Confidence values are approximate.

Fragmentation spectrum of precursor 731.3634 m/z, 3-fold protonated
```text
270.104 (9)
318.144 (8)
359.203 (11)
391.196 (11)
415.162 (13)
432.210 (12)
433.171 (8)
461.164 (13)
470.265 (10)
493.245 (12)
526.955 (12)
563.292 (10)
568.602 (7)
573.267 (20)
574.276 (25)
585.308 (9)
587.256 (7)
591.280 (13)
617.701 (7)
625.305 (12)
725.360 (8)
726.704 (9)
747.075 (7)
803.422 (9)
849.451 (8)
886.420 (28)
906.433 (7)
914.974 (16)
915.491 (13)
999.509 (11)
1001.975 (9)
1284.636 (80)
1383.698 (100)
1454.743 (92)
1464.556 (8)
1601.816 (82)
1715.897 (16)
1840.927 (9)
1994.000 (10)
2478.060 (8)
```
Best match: EAYNLFAVN[Deamidated]GILFNHESPR (prob. 99%)
Modified residues: deamidation on N9
Error: -0.7 ppm
Cleavages seen: 10 of 18
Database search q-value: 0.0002
Species: Homo sapiens
Observed mass: 2191.068 Da
Peak labels:
y3 359.203
y5 625.305
y7 886.420
y8 999.509
y10(2+) 585.308
y11 1284.636
y12 1383.698
y13 1454.743
y14 1601.816
y16(2+) 914.974
b5 591.280
b4-NH3 461.164
b5-H2O 573.267
precursor-H2O(3+) 725.360
internal YNL 391.196

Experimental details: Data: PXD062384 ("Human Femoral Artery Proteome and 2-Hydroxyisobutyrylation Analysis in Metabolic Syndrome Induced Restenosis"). Origin (species): Homo sapiens. The proteins had been digested by trypsin. Which instrument? timsTOF Pro. The peak lists were processed by MaxQuant, which moves fragments of known charge to their 1+ m/z.